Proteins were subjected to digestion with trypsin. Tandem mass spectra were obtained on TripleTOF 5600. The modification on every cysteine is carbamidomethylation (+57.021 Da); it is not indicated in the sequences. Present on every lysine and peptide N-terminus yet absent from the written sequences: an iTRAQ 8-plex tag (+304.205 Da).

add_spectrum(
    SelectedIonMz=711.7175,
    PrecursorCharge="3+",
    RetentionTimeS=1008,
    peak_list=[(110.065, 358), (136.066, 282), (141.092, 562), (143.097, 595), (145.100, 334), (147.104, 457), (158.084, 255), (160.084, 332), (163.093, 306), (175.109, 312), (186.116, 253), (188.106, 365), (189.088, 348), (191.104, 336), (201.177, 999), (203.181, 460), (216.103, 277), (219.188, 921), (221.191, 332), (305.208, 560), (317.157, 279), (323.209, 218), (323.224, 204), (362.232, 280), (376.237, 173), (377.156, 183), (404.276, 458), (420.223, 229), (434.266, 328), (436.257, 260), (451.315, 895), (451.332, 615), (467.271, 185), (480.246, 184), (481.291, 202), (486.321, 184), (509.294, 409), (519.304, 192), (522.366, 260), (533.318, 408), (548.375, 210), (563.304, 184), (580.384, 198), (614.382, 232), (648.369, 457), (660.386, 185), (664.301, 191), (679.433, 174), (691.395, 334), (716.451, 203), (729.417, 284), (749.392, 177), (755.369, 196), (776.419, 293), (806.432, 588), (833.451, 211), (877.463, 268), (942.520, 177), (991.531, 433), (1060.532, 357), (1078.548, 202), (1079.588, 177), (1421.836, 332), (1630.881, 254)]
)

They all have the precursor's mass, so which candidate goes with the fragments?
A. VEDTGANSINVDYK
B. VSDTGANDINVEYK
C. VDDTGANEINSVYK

(A)
Number of matched b and y ions: 10 for A, 3 for B and 4 for C.

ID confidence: 99%
Peak identities: {"b1": 404.276, "y1": 451.315, "y6-H2O++": 519.304, "b2": 533.318, "y7-NH3++": 563.304, "y2": 614.382, "y3": 729.417, "b4": 749.392, "b5": 806.432, "b6": 877.463, "y5": 942.520, "b8-H2O": 1060.532, "b8": 1078.548}